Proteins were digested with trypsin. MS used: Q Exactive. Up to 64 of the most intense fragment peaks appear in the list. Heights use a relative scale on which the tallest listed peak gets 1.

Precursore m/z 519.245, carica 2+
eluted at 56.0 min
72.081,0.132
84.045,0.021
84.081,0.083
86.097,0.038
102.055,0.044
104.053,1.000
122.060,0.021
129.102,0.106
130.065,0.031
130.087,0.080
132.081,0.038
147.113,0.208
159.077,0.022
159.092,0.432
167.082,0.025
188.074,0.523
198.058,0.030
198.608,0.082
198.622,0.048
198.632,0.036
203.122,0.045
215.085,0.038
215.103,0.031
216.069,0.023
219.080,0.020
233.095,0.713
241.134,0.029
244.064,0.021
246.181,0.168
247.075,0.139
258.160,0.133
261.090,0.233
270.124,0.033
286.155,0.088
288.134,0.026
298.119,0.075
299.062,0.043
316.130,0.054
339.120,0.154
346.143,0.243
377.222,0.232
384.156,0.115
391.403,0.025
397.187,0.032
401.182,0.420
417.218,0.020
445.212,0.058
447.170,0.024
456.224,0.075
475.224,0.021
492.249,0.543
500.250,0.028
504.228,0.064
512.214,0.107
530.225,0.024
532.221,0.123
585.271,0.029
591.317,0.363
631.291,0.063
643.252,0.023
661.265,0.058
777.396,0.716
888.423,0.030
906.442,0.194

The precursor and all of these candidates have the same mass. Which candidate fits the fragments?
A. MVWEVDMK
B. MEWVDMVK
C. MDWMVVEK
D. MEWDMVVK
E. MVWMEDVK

Answer: B

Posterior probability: 99%
Matched peaks:
- 147.113: y1
- 246.181: y2
- 377.222: y3
- 492.249: y4
- 591.317: y5
- 777.396: y6
- 906.442: y7
- 261.090: b2
- 447.170: b3
- 661.265: b5
- 129.102: y1-H2O
- 130.087: y1-NH3
- 475.224: y4-NH3
- 888.423: y7-H2O
- 445.212: y7-NH3²⁺
- 643.252: b5-H2O
- 233.095: a2
- 215.103: int. VD
- 219.080: int. DM-CO
- 247.075: int. DM
- 258.160: int. WV-CO
- 286.155: int. WV
- 288.134: int. EW-CO
- 298.119: int. EW-H2O
- 316.130: int. EW
- 346.143: int. VDM
- 401.182: int. WVD
- 530.225: int. EWVD
- 532.221: int. WVDM
- 72.081: imm. V
- 84.045: imm. E-H2O
- 84.081: imm. K-NH3
- 102.055: imm. E
- 104.053: imm. M
- 159.092: imm. W